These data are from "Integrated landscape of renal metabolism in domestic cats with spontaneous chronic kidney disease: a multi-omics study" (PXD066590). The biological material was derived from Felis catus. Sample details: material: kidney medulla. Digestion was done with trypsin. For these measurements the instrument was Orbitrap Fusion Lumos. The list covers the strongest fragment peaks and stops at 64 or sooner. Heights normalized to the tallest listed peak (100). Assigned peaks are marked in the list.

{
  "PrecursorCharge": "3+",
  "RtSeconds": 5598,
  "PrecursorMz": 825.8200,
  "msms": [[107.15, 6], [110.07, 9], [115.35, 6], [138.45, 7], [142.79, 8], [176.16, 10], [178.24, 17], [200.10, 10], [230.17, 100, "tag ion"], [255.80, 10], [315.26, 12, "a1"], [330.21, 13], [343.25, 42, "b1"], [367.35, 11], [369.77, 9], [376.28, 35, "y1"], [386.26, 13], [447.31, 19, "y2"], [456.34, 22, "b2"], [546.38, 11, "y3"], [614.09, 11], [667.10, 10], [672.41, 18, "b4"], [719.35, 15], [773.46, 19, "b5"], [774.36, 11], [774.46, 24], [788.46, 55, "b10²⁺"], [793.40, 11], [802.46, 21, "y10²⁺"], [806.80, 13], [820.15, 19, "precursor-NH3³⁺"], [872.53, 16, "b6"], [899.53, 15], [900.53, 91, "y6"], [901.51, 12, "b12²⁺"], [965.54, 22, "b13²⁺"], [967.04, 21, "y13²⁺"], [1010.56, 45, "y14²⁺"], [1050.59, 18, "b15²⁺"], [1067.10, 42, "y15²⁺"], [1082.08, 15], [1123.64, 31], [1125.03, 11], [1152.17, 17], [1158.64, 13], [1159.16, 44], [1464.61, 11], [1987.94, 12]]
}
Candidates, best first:
  [TMT6plex]-LISETVSVC[Carbamidomethyl]K[TMT6plex]PEQVAK[TMT6plex] - 0.99
Modifications: a TMT 6/10/11-plex tag on the N-terminus, carbamidomethylation on C9, a TMT 6/10/11-plex tag on K10 and a TMT 6/10/11-plex tag on K16 | Molecular formula: C101[13C]12H194N23[15N]3O32S | Monoisotopic mass: 2474.4387 Da | Share of listed intensity explained: 62% | Backbone bonds with an ion: 11 of 15 | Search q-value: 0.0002 | Measured neutral mass: 2474.438 Da